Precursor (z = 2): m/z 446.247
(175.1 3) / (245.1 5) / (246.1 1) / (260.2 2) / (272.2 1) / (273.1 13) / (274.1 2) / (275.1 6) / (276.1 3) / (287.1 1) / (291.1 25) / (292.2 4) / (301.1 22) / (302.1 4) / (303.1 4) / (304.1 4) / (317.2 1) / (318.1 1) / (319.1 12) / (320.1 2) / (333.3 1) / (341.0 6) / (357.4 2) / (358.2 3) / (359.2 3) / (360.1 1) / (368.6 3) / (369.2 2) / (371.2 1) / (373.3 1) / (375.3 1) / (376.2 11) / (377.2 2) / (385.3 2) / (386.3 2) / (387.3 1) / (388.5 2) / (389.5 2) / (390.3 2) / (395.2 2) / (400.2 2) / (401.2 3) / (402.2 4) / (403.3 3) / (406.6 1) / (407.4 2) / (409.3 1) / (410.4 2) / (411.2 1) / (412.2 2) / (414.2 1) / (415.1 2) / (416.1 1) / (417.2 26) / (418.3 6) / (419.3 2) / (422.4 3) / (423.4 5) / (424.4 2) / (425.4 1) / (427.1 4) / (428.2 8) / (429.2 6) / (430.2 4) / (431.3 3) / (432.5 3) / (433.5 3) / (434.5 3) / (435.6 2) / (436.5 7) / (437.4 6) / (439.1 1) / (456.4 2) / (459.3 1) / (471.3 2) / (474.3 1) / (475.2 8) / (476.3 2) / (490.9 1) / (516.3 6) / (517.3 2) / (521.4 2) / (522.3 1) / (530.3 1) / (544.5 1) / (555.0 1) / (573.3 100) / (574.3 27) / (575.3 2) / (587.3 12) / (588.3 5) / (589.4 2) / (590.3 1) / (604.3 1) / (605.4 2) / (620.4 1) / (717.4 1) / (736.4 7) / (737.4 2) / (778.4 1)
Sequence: (ac)-IYGVLER
Estimated probability: 0.80
Could also be: something unlisted (0.20)
Neutral mass: 890.479 Da
Assigned peaks: 573.3 (y(5)), 574.3 (y(5) iso1), 417.2 (y(3)), 291.1 (a(2)), 301.1 (b(2)-H2O), 319.1 (b(2)), 376.2 (b(3)), 475.2 (b(4)), 736.4 (y(6)), 418.3 (y(3) iso1), 516.3 (y(4)), 304.1 (y(2)), 175.1 (y(1)), 358.2 (b(3)-H2O), 377.2 (b(3) iso1), 737.4 (y(6) iso1), 476.3 (b(4) iso1), 517.3 (y(4) iso1)

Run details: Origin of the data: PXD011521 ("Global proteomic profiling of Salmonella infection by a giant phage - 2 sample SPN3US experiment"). Enzyme used for proteolysis: trypsin. Data acquired on LTQ Orbitrap Velos. Fragments were measured at unit resolution, so match them within 0.5 m/z.